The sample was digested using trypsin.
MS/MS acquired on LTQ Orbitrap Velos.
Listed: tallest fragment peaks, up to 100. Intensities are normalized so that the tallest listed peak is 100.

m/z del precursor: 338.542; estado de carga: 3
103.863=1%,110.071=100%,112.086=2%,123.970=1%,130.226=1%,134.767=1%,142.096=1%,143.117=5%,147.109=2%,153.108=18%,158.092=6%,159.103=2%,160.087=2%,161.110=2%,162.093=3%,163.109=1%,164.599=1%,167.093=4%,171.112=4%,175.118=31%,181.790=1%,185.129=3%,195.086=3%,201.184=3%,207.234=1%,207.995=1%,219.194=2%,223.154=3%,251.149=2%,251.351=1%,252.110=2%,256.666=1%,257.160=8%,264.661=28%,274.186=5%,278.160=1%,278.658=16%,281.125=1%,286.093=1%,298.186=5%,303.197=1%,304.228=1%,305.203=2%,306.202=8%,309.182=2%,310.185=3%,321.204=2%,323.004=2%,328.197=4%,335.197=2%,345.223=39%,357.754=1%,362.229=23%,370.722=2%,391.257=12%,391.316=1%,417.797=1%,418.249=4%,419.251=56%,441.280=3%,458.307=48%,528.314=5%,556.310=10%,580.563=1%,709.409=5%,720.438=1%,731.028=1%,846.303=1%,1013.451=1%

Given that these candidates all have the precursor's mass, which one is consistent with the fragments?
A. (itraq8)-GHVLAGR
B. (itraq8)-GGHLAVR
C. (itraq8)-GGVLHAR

B

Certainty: near certain, 99%
Interpreted peaks:
mz,ion
110.071,H immonium
112.086,R-17 immonium
143.117,internal-AV-28
158.092,y1-17
164.599,y3-17^2+
167.093,internal-GH-28
171.112,internal-AV
175.118,y1
185.129,internal-LA
195.086,internal-GH
223.154,internal-HL-28
251.149,internal-HL
257.160,y2-17
274.186,y2
278.658,b3^2+
298.186,y5^2+
328.197,y3-17
335.197,b4^2+
345.223,y3
362.229,b1
370.722,b5^2+
391.257,a2
419.251,b2
441.280,y4-17
458.307,y4
528.314,a3
556.310,b3